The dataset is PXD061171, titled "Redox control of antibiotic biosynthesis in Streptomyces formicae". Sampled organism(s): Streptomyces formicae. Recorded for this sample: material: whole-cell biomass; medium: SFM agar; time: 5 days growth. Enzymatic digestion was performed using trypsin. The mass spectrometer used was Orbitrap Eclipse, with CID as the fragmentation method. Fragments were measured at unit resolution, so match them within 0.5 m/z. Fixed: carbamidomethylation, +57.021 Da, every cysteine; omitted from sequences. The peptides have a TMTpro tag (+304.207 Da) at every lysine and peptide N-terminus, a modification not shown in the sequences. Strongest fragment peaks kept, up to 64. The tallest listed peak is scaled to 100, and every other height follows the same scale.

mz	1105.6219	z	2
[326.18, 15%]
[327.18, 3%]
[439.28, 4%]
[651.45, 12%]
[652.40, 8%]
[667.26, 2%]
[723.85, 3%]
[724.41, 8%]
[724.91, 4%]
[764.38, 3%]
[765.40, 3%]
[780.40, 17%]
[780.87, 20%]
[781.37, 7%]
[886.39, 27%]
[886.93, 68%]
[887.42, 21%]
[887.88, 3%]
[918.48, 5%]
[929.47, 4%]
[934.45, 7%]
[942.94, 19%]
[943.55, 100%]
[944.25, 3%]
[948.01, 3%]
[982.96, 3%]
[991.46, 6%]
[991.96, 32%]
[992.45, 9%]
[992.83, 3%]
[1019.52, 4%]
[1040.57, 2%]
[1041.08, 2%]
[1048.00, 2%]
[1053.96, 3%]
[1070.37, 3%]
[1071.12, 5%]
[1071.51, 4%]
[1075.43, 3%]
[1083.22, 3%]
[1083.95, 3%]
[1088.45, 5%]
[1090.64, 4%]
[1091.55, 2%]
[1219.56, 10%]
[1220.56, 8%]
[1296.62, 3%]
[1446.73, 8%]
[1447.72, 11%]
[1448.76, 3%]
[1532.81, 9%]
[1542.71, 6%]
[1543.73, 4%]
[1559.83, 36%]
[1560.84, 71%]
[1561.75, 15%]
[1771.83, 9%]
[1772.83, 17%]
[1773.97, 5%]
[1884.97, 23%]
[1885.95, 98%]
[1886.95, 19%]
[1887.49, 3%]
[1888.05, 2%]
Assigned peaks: 326.18 is y3, 439.28 is y4, 651.45 is y6, 764.38 is y7, 934.45 is y9, 918.48 is b6, 1019.52 is b7, 1090.64 is b8, 1219.56 is b9, 1446.73 is b12, 723.85 is b12++, 1559.83 is b13, 780.87 is b13++, 1771.83 is b15, 886.93 is b15++, 1884.97 is b16, 942.94 is b16++, 991.96 is b17++, 1542.71 is b13-NH3, 1091.55 is b8 M+1, 1220.56 is b9 M+1, 1543.73 is b13-NH3 M+1
Call: REGSALTAEGGLLPDLPPL
P(correct): 0.99
PTMs: only the fixed ones
Theoretical neutral mass: 2209.2279 Da
Precursor mass error: +0.6 ppm
Share of listed intensity explained: 36%
Backbone bonds with an ion: 10 of 18
Protein: Maleylpyruvate isomerase, mycothiol-dependent (KY5_1889, A0A291Q5Z9)
Organism: Streptomyces formicae